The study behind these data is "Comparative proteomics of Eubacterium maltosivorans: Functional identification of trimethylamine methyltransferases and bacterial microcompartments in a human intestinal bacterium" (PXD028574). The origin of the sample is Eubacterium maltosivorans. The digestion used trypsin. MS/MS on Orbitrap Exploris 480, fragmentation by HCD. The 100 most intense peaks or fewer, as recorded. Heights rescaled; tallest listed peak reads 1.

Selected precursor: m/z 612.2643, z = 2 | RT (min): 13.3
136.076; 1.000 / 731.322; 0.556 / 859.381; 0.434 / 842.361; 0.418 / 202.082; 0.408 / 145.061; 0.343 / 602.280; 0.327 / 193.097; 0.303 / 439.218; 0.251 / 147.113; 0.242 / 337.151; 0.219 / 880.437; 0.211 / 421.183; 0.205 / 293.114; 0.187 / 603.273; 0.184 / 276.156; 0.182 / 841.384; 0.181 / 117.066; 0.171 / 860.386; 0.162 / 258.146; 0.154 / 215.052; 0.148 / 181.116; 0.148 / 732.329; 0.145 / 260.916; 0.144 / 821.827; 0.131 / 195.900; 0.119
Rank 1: SGGYQEYYEK [99%]
Calculated mass: 1222.5142 Da | Explained intensity: 71% | Bonds covered: 8 of 9 | Protein: dTDP-glucose 4,6-dehydratase (rfbB, A0A4P9C7T4) | Position in protein: 354-363 | Organism: Eubacterium maltosivorans | Neutral mass: 1222.514 Da | Stretches of unproven order: S1-G2
Peak annotations:
ion	m/z
Imm-Y	136.076
y5	731.322
y6	859.381
y6-NH3	842.361
b3	202.082
b2	145.061
y4	602.280
y3	439.218
y1	147.113
internal EY	293.114
y2	276.156
a2	117.066
y6 M+1	860.386
y2-H2O	258.146
y5 M+1	732.329